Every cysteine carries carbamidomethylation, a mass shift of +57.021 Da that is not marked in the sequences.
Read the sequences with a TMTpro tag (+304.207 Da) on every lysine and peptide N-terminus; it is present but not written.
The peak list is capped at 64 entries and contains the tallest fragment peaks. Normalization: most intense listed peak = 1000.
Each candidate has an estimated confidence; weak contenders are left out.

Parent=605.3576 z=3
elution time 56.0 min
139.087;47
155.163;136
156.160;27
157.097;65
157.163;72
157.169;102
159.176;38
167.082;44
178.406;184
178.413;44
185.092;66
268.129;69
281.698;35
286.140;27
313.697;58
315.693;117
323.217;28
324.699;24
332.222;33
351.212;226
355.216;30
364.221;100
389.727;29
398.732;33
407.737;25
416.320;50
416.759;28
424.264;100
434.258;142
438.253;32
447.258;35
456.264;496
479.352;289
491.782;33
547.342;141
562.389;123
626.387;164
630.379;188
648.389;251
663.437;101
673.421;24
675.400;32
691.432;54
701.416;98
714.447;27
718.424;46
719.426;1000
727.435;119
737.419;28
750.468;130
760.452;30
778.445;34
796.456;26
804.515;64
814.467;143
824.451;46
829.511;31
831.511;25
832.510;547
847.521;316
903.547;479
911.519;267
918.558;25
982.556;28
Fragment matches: 157.097 (PS-CO internal) | 167.082 (PS-H2O internal) | 185.092 (PS internal) | 364.221 (y3²⁺) | 398.732 (y4-H2O²⁺) | 407.737 (y4²⁺) | 434.258 (b1) | 447.258 (y5-H2O²⁺) | 456.264 (y5²⁺) | 491.782 (y6²⁺) | 547.342 (b2) | 630.379 (b3-H2O) | 648.389 (b3) | 691.432 (a4) | 701.416 (b4-H2O) | 719.426 (b4) | 727.435 (y3) | 796.456 (y4-H2O) | 804.515 (a5) | 814.467 (y4) | 832.510 (b5) | 903.547 (b6) | 911.519 (y5) | 982.556 (y6)
Top candidate: EITALAPSIM[+31.9898]K (strong)
Mods: dioxidation on M10; Formula: C68[13C]14H142N14[15N]4O24S; Monoisotopic mass: 1813.0516 Da; Mass error: -0.4 ppm; Intensity explained: 60%; Backbone bonds with an ion: 8 of 10; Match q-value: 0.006; Protein match: Putative beta-actin-like protein 3 (POTEKP, Q9BYX7); Protein positions: 316-326; Taxon: Homo sapiens; Observed mass: 1813.051 Da; Order not shown by the fragments: I9-K11

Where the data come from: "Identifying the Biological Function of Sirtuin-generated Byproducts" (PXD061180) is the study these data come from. The sample was sourced from Homo sapiens. Sample conditions: strain: HCT116; material: cell lysate; extract: soluble fraction after 48-58 °C heat gradient; multiplexed treatments: water control, O-acetyl-ADP-ribose, ADP-ribose, nicotinamide, NAD, AMP (1 mM each). Digestion was done with trypsin. Fragment spectra were generated by HCD and measured on Orbitrap Fusion Lumos.